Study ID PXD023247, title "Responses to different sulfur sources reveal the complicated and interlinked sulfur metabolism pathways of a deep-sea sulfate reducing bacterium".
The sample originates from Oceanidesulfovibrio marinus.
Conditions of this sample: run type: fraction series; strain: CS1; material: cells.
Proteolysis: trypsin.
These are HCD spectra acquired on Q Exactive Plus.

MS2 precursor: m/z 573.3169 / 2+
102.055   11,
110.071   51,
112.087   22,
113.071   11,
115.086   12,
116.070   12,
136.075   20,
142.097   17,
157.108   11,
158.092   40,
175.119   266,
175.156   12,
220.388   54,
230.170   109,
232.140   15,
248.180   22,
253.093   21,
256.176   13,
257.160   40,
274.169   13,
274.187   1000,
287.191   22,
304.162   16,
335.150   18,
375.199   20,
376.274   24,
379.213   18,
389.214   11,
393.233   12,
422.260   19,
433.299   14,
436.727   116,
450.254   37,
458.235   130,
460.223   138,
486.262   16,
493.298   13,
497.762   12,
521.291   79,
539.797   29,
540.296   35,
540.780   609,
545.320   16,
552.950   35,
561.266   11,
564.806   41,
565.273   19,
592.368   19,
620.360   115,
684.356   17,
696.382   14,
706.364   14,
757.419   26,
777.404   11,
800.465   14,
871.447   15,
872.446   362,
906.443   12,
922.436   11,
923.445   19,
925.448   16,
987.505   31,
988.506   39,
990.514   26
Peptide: [TMT6plex]-GYAVHDVR (0.99)
Monoisotopic mass: 1144.6192 Da; Intensity explained: 62%; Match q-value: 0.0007; Protein match: Elongation factor G (fusA, A0A6P1ZMF2); Protein positions: 558-565; Observed mass: 1144.619 Da; Order not fixed by the main ion series: none
Peak identities: 110.071 immonium H | 112.087 immonium R-NH3 | 136.075 immonium Y | 157.108 y1-H2O | 158.092 y1-NH3 | 175.119 y1 | 230.170 tag ion | 253.093 internal-HD | 256.176 y2-H2O | 257.160 y2-NH3 | 274.187 y2 | 287.191 b1 | 379.213 b5++ | 389.214 y3 | 422.260 a2 | 436.727 b6++ | 450.254 b2 | 486.262 b7++ | 493.298 a3 | 521.291 b3 | 564.806 parent-NH3++ | 592.368 a4 | 620.360 b4 | 696.382 y6 | 757.419 b5 | 872.446 b6